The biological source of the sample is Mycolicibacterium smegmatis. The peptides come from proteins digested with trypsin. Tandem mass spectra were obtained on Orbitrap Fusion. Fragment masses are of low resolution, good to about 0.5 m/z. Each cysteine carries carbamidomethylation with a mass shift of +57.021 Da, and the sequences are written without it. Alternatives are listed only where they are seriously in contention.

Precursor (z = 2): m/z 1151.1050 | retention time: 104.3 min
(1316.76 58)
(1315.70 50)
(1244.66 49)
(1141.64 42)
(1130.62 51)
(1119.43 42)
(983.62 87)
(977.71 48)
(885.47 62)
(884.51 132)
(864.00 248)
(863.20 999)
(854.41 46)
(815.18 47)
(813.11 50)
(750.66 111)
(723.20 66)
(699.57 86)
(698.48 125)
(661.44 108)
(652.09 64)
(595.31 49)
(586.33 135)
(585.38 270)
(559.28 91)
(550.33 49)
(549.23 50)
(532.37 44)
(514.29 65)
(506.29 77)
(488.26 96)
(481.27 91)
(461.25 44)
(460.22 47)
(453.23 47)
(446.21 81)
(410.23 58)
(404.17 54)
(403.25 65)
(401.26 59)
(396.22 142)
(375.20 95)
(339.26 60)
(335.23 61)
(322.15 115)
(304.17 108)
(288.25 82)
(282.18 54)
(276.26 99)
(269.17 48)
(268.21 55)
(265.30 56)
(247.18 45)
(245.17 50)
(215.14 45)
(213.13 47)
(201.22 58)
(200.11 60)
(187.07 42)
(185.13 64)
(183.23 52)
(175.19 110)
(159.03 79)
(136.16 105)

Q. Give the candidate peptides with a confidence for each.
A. AAGYTLPPSQANFVWLPLAER
P(correct): 99%

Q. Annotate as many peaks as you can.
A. 136.16: imm Y, 159.03: imm W, 175.19: y1, 200.11: b3, 304.17: y2, 335.23: a4, 375.20: y3, 446.21: b5-18, 488.26: y4, 549.23: a6, 559.28: b6-18, 585.38: y5, 586.33: y5 isotope, 698.48: y6, 863.20: y15(2+), 884.51: y7, 885.47: y7 isotope, 983.62: y8, 1130.62: y9, 1244.66: y10, 1315.70: y11

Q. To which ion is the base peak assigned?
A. The ion y15(2+) gives the peak at m/z 863.20; it corresponds to the last 15 residues (PPSQANFVWLPLAER), charge 2+.

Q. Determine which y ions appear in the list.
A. y1, y2, y3, y4, y5, y6, y7, y8, y9, y10, y11 and y15.

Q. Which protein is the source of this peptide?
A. Aromatic amino acid aminotransferase (pat, A0R5X8), residues 284 to 304.